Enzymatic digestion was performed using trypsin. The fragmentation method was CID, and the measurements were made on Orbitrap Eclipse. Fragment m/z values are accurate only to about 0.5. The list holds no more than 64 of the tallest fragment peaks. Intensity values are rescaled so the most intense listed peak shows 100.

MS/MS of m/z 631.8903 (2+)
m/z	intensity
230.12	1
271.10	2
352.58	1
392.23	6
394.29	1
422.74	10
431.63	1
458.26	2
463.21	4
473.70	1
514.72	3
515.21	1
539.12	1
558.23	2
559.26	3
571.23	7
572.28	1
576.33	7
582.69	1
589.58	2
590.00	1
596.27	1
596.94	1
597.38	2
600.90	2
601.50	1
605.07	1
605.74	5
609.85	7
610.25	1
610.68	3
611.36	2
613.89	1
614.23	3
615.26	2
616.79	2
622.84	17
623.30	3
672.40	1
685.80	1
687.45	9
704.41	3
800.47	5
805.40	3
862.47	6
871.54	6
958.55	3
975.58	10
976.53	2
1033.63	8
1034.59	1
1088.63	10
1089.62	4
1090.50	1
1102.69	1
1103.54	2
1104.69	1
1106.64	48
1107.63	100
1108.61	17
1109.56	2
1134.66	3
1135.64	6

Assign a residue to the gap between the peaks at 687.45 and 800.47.
That is a gap of 113.02, so it matches leucine or isoleucine (L/I) (residue mass 113.08).

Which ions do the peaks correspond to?
392.23 b1; 463.21 b2; 558.23 b3-H2O; 559.26 y5; 576.33 b3; 622.84 precursor-H2O++; 687.45 y7; 704.41 b5; 800.47 y8; 805.40 b6; 862.47 b7; 871.54 y9; 958.55 b8-NH3; 975.58 b8; 976.53 b8 13C; 1088.63 b9; 1089.62 b9 13C

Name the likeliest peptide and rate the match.
(tmtpro)-SALGATGLLR
Assignment confidence: 99%
Lower-ranked matches: none

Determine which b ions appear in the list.
b1, b2, b3, b5, b6, b7, b8 and b9.

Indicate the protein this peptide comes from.
Methyltransferase (KY5_6657, A0A291QJQ8), residues 209 to 218.